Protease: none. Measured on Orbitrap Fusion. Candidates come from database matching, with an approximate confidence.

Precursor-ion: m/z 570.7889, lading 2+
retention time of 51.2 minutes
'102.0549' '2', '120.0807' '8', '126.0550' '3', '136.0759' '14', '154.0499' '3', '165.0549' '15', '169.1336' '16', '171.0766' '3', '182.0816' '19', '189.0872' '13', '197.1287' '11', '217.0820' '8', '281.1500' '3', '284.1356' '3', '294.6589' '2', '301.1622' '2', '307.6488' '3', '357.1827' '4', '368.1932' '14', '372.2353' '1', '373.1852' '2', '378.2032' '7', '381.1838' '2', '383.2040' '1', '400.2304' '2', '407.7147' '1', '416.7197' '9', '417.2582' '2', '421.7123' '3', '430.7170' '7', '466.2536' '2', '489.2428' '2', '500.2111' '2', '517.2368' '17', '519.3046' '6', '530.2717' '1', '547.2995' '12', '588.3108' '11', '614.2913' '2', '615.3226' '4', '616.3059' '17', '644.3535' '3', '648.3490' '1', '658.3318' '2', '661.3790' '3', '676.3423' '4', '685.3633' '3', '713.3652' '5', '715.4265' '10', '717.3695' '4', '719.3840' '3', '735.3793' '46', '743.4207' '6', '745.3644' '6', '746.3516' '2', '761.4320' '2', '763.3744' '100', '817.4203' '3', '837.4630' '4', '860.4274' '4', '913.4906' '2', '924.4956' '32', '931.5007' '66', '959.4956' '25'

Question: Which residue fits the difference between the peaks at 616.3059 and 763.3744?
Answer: With a residue mass of 147.0684, phenylalanine (F) matches the gap of 147.0685.

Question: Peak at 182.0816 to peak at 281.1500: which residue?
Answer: The gap amounts to 99.0684; the matching residue is valine (V) at residue mass 99.0684.

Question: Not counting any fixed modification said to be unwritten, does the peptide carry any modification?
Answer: Modifications to report: none.

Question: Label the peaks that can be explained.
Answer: 102.0549: imm E; 120.0807: imm F; 136.0759: imm Y; 169.1336: PV-28 internal; 182.0816: y1; 189.0872: a2; 197.1287: PV internal; 217.0820: b2; 281.1500: y2; 301.1622: SGR internal; 373.1852: b7-18^2; 378.2032: y3; 400.2304: SGRV internal; 421.7123: b8-18^2; 430.7170: b8^2; 489.2428: a5; 500.2111: b5-17; 517.2368: b5; 588.3108: a6; 616.3059: b6; 735.3793: a7; 745.3644: b7-18; 746.3516: b7-17; 763.3744: b7; 837.4630: y7; 860.4274: b8; 924.4956: y8; 931.5007: a9; 959.4956: b9

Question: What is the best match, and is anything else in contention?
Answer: SESGRVFPVY
How sure: 0.99

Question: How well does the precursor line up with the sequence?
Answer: The m/z calculates to 570.7878, so the error is +1.9 ppm.

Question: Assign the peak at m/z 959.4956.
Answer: What appears at m/z 959.4956 is b9, namely the first 9 residues (SESGRVFPV), charge 1+.